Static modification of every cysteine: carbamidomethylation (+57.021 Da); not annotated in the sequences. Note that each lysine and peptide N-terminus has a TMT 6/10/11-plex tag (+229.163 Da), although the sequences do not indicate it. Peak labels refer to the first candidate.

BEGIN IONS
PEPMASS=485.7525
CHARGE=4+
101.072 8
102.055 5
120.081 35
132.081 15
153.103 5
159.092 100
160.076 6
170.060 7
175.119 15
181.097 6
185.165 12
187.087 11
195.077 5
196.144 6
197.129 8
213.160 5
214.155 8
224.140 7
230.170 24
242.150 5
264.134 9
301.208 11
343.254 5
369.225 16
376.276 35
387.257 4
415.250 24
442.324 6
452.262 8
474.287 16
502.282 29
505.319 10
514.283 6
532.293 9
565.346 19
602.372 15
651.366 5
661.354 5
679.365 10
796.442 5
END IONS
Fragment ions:
m/z 376.28: y_1 +K
m/z 505.32: y_2 +E
m/z 602.37: y_3 +P
m/z 301.21: b_1 +A
m/z 415.25: b_2 +N
m/z 502.28: b_3 +S
m/z 387.26: a_2
m/z 474.29: a_3
m/z 185.17: int. LV-28
m/z 213.16: int. LV
m/z 214.16: int. QL-28
m/z 242.15: int. QL
m/z 101.07: Q immonium
m/z 102.06: E immonium
m/z 159.09: W immonium
m/z 230.17: whole tag
Likeliest peptide: ANSWQLVET[Phospho]PEK
Confidence in the match: 0.98
PTMs: phosphorylation on T9
Elemental formula: C78[13C]8H137N18[15N]2O28P
Calculated monoisotopic mass: 1938.9858 Da
Error: -2.5 ppm
Cleavages seen: 6 of 11
Protein: Disks large-associated protein 4 (DLGAP4, Q9Y2H0)
Location: 907-918
Species: Homo sapiens

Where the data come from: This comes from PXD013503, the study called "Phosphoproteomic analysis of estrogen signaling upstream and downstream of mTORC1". Sample from Homo sapiens. Experimental condition: strain: MCF-7; material: cells; mixed conditions: estrogen; estrogen plus rapamycin. Analysis was carried out on Q Exactive.